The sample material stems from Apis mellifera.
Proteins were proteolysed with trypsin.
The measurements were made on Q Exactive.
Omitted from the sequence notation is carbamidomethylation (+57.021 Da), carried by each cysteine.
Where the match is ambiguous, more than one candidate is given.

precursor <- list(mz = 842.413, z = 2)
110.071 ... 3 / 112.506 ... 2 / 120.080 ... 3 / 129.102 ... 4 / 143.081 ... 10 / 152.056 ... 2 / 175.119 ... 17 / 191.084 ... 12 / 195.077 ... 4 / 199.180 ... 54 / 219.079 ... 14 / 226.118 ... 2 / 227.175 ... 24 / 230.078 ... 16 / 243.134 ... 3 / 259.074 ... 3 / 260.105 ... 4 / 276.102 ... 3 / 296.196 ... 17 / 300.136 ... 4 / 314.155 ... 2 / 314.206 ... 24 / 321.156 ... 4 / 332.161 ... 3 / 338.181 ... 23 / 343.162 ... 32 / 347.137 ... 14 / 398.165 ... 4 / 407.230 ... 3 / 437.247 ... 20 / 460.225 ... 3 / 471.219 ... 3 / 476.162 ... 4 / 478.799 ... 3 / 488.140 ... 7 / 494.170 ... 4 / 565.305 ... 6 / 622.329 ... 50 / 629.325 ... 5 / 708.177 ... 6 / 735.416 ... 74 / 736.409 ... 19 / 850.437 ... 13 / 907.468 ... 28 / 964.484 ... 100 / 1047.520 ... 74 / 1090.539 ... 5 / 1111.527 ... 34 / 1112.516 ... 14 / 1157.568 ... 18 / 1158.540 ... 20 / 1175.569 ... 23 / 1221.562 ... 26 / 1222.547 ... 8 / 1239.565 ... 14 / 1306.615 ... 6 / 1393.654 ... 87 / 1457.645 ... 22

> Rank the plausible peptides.
IISMQM[Oxidation]GGDLGQVYR
Est. probability: 99%

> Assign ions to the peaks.
y1 = 175.119, int SM-CO = 191.084, a2 = 199.180, int SM = 219.079, b2 = 227.175, int GGD = 230.078, int MQ = 260.105, int QM[Oxidation] = 276.102, b3-H2O = 296.196, int ISM-H2O = 314.155, b3 = 314.206, y2-NH3 = 321.156, int ISM = 332.161, y2 = 338.181, int GGDL = 343.162, int SMQ = 347.137, y3 = 437.247, int SMQM[Oxidation] = 494.170, y4 = 565.305, y5 = 622.329, y6 = 735.416, y7 = 850.437, y8 = 907.468, y9 = 964.484, y10-CH4SO = 1047.520, y10 = 1111.527, y11-CH4SO = 1175.569, y11-H2O = 1221.562, y11-NH3 = 1222.547, y11 = 1239.565, y12-CH4SO = 1306.615, y13-CH4SO = 1393.654, y13 = 1457.645

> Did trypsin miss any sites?
No missed sites.

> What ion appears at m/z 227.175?
For m/z 227.175, the assignment is b2: the first 2 residues (II), charge 1+.

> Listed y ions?
y1, y2, y3, y4, y5, y6, y7, y8, y9, y10, y11 and y13.